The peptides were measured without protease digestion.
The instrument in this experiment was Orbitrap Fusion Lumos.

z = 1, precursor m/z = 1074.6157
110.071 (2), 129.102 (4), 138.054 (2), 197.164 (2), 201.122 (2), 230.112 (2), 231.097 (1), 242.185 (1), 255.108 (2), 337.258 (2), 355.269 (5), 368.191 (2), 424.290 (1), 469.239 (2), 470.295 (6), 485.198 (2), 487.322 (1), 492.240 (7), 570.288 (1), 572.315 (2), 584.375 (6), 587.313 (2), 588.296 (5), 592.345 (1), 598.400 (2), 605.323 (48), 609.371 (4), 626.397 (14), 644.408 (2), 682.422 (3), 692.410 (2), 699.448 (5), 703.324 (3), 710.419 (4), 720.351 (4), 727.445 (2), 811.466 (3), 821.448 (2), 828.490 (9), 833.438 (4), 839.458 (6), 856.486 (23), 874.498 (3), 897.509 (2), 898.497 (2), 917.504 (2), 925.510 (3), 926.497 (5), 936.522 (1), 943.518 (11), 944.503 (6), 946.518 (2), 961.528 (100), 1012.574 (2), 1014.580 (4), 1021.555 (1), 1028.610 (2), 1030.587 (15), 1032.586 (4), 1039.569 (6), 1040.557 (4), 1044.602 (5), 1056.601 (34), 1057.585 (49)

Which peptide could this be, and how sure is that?
KLIDRTESL
Estimated confidence: confident, 99%

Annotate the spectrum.
- y2-18, 201.122
- int TE, 231.097
- b2, 242.185
- b3, 355.269
- b4, 470.295
- y5-18, 587.313
- y5-17, 588.296
- a5, 598.400
- y5, 605.323
- b5-17, 609.371
- b5, 626.397
- a6, 699.448
- y6-17, 703.324
- b6-17, 710.419
- y6, 720.351
- b6, 727.445
- a7, 828.490
- y7, 833.438
- b7-17, 839.458
- b7, 856.486
- b8-18, 925.510
- b8-17, 926.497
- b8, 943.518
- y8, 946.518
- parent-18, 1056.601
- parent-17, 1057.585